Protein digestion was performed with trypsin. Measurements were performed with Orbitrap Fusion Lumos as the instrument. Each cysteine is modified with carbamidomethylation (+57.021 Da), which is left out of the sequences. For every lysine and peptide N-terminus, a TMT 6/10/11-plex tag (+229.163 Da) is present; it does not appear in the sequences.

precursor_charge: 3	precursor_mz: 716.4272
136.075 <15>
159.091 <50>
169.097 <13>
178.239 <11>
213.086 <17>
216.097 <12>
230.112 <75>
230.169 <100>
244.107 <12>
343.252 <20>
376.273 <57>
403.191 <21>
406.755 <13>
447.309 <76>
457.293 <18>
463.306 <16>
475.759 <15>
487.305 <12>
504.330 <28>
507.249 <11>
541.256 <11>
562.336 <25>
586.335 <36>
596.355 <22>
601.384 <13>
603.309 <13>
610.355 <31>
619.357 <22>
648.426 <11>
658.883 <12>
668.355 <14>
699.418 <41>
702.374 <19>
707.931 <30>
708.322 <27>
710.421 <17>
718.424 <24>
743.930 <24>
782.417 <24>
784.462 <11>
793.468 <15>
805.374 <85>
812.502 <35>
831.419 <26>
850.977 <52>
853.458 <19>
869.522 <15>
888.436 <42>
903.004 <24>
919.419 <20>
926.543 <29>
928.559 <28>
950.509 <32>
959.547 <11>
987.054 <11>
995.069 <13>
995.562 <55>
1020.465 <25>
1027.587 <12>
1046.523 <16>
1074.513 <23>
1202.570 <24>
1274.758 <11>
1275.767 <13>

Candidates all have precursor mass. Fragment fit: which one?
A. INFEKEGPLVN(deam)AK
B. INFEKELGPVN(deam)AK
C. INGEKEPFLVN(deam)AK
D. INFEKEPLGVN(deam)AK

D, INFEKEPLGVN(deam)AK. Totals of matched b and y ions: 12 for A, 12 for B, 9 for C and 14 for D.

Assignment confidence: confident, 98%
Annotation:
230.17,intact tag
343.25,b_1
376.27,y_1
447.31,y_2
457.29,b_2
562.34,y_3
610.36,b_6++
658.88,b_7++
699.42,y_9-NH3++
707.93,y_9++
710.42,precursor-H2O+++
718.42,y_5
743.93,b_9++
784.46,b_10-H2O++
793.47,b_10++
850.98,b_11++
903.00,y_12++
928.56,y_7